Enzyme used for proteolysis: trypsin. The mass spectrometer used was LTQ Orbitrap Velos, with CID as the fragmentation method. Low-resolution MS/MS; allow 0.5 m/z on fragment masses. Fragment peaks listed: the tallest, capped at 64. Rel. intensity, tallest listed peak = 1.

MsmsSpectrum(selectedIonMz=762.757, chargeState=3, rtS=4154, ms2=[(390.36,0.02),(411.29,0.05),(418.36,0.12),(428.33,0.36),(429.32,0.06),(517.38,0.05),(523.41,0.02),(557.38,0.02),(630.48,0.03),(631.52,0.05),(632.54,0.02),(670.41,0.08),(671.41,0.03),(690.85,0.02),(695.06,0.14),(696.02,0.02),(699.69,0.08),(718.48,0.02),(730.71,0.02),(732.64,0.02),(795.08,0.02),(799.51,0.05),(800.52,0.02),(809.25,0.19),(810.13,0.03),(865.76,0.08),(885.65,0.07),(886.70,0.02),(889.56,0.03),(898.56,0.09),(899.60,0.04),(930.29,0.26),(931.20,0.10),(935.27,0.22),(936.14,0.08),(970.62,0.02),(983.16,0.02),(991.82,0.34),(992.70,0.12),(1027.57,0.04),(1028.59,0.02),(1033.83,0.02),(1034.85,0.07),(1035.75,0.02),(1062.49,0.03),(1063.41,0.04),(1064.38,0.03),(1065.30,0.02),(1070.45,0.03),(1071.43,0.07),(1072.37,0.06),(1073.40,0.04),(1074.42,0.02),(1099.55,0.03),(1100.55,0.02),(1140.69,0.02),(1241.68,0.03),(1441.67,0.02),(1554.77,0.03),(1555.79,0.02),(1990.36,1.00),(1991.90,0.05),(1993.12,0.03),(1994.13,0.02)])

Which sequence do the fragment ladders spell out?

Precursor: m/z 762.757; charge: 3+; neutral mass: 2285.249 Da.

y fragments, read from the C-terminus, starting with one water and one proton (19.018):
y ion 428.33: +409.31 = unidentified residues
y ion 557.38: +129.05 = E
y ion 670.41: +113.03 = L/I
y ion 799.51: +129.10 = E
y ion 898.56: +99.05 = V
y ion 1027.57: +129.01 = E
y ion 1140.69: +113.12 = L/I
Going from the last y ion to the whole peptide (MH+): 1145.57 = unidentified residues

For the b series, read from the N-terminus and start from a proton (1.007):
b1 418.36: +417.35 = L/I with the terminal +304.21
b2 517.38: +99.02 = V
b3 631.52: +114.14 = N
b5 889.56: +258.04 = possibly E + E

The complement of y 1140.69 lies 257.01 from b 889.56: perhaps A + W, or C(+57.02) + P, or E + Q, or R + T (order unknown)

Partial sequence: [+304.2054]-LVN(258.04 Da)(257.01 Da)LEVELE(409.31 Da). Leu and Ile weigh the same, so both are written L.

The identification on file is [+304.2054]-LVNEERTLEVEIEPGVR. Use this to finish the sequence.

258.04: EE, 258.085 by calculation
257.01: RT, 257.149 by calculation
409.31: PGVR, 409.244 by calculation
Its calculated mass is 2285.253 Da, and the precursor gives 2285.249.

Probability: 0.99
Labelled peaks:
428.33  y4
930.29  b13²⁺
935.27  y16²⁺
809.25  b11²⁺
695.06  b9²⁺
418.36  b1
898.56  y8
865.76  b12²⁺
670.41  y6
699.69  y12²⁺
885.65  y15²⁺
429.32  y4 iso1
631.52  b3
411.29  y4-NH3
799.51  y7
517.38  b2
899.60  y8 iso1
1027.57  y9
630.48  b8²⁺
671.41  y6 iso1
889.56  b5
800.52  y7 iso1
523.41  b6²⁺
390.36  a1
557.38  y5
1140.69  y10
632.54  b3 iso1